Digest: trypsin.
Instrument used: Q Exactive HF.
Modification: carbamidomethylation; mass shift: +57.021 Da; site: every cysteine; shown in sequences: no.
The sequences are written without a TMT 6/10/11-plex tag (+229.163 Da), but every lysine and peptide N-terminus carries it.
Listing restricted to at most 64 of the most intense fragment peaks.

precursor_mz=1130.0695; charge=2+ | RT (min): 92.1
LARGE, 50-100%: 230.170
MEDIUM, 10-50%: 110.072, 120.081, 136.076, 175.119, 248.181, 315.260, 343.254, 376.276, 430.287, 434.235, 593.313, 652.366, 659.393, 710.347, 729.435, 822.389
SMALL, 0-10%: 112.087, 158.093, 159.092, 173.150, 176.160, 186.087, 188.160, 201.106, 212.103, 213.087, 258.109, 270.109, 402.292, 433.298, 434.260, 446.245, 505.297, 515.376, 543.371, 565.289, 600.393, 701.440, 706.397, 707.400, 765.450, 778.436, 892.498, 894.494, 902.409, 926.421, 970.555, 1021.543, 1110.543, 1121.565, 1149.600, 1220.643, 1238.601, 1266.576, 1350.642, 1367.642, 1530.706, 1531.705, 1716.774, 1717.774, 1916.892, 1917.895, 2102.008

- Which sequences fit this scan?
  1. LSLGEYEQALSEFETASR, almost certain

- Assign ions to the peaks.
    112.087 imm R-NH3
  120.081 imm F
  136.076 imm Y
  158.093 y1-NH3+
  175.119 y1+
  230.170 tag ion
  258.109 int. EQ
  315.260 a1+
  343.254 b1+
  402.292 a2+
  430.287 b2+
  434.235 y4+
  515.376 a3+
  543.371 b3+
  600.393 b4+
  701.440 a5+
  710.347 y6+
  729.435 b5+
  892.498 b6+
  926.421 y8+
  1021.543 b7+
  1110.543 y10+
  1121.565 parent-NH3++
  1149.600 b8+
  1220.643 b9+
  1238.601 y11+
  1367.642 y12+
  1530.706 y13+
  1531.705 y13+ isotope
  1716.774 y15+
  1717.774 y15+ isotope
  1916.892 y17+
  1917.895 y17+ isotope

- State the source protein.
  TPR repeat (Synpcc7942_1972, Q31LR7), residues 138 to 155.

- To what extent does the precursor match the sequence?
  Taking 1130.0707 as the calculated m/z, the error equals -1.1 ppm.

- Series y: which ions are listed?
  y1, y4, y6, y8, y10, y11, y12, y13, y15 and y17.

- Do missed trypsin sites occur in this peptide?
  No, none.